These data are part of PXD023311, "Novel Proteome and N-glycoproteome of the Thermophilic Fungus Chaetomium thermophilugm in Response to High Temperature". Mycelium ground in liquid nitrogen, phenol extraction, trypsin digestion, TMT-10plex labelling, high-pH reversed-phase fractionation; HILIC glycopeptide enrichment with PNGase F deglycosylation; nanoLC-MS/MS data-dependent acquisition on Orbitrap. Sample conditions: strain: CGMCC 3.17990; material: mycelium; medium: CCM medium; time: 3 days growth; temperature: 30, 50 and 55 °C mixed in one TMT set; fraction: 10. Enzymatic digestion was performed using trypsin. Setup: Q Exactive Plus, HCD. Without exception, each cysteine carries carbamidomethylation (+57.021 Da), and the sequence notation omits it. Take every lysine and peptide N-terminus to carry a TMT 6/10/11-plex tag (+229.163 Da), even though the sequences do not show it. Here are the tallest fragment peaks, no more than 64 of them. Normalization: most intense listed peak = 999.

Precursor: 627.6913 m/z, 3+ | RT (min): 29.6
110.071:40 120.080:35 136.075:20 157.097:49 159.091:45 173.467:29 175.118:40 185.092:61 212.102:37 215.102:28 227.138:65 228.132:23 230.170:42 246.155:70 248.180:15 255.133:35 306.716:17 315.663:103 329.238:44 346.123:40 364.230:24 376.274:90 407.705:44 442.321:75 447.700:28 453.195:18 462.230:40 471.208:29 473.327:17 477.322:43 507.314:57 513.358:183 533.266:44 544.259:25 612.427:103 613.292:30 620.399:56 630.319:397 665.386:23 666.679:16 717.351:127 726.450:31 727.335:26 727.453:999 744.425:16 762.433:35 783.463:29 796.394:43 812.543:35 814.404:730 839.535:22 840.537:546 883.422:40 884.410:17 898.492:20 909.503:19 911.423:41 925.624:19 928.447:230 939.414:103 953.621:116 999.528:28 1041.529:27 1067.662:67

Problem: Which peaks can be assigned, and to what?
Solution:
int(PS-CO) 157.097
y1+ 175.118
int(PS) 185.092
int(NP) 212.102
int(VD) 215.102
int(LN) 228.132
cleaved tag 230.170
y2+ 246.155
y6++ 315.663
b1+ 329.238
y8++ 407.705
b2+ 442.321
y4+ 462.230
b3+ 513.358
y5+ 533.266
b4+ 612.427
y6-NH3+ 613.292
y6+ 630.319
y7+ 717.351
b5+ 727.453
y8-H2O+ 796.394
a6+ 812.543
y8+ 814.404
b6+ 840.537
y9-NH3+ 911.423
a7+ 925.624
y9+ 928.447
b7+ 953.621
y10+ 1041.529
b8+ 1067.662

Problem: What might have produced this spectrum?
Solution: VLAVDLLNPSPASEAR
Est. probability: 99%
Close rivals: none found